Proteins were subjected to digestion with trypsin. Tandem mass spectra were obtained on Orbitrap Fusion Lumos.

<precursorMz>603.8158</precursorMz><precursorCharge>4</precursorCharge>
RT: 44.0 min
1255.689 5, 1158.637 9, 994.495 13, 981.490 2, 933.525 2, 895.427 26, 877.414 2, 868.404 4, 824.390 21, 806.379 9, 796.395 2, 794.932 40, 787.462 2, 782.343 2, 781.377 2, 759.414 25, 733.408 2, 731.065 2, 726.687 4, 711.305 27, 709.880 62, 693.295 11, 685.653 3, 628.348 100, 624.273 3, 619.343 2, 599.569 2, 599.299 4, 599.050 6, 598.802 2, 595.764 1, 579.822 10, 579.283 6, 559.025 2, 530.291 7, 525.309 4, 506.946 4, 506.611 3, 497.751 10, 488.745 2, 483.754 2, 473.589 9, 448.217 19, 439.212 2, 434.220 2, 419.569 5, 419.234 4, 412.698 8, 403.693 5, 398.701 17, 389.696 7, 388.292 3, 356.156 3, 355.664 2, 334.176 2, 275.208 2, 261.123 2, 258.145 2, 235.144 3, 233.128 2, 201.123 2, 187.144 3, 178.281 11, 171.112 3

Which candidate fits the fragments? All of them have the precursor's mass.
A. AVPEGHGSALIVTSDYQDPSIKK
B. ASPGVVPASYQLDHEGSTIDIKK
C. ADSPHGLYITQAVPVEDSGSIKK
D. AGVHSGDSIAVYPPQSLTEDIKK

Chosen: D (AGVHSGDSIAVYPPQSLTEDIKK).

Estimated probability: 0.99
Ion assignments: int AV (171.112), int SI (201.123), int YP-CO (233.128), int YP (261.123), y2 (275.208), int AVY (334.176), b8(2+) (356.156), y3 (388.292), b9-H2O(2+) (403.693), b9(2+) (412.698), y11(3+) (419.234), y11(3+) isotope (419.569), b10-H2O(2+) (439.212), b10(2+) (448.217), y12(3+) (473.589), b11-H2O(2+) (488.745), b11(2+) (497.751), y13(3+) (506.611), y13(3+) isotope (506.946), y14(3+) (530.291), b12(2+) (579.283), y10(2+) (579.822), y11-H2O(2+) (619.343), b7 (624.273), y11(2+) (628.348), b8-H2O (693.295), y12(2+) (709.880), b8 (711.305), y6 (733.408), y13(2+) (759.414), y14(2+) (794.932), a9 (796.395), b9-H2O (806.379), b9 (824.390), b10-H2O (877.414), b10 (895.427), y8 (933.525), b11 (994.495), y10 (1158.637), y11 (1255.689)